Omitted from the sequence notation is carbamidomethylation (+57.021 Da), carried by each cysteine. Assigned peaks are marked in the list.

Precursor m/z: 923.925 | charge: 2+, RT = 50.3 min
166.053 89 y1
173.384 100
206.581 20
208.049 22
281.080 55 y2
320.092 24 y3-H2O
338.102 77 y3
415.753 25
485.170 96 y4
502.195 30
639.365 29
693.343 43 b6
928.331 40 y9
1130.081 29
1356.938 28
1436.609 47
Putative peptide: YVTLTDILGAEDAFGDM(+15.99)
Posterior probability: 90%
Molecular formula: C81H123N17O30S | Theoretical neutral mass: 1845.8342 Da | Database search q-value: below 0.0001 | Protein match: Polyribonucleotide nucleotidyltransferase (pnp, A0A0D8FYI0) | Position in protein: 496-512 | Organism: Ferrimicrobium acidiphilum | Observed mass: 1845.835 Da | Peptide ends: one end was not made by the enzyme | Residues the ladder does not order: Y1-D6, G9-A13

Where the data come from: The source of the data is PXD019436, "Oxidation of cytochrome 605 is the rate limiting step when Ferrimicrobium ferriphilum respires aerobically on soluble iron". This sample is of Ferrimicrobium acidiphilum DSM 19497 origin. The sample: strain: DSM 19497; material: cells. Digestion protease: trypsin. Measured on Orbitrap Fusion (HCD).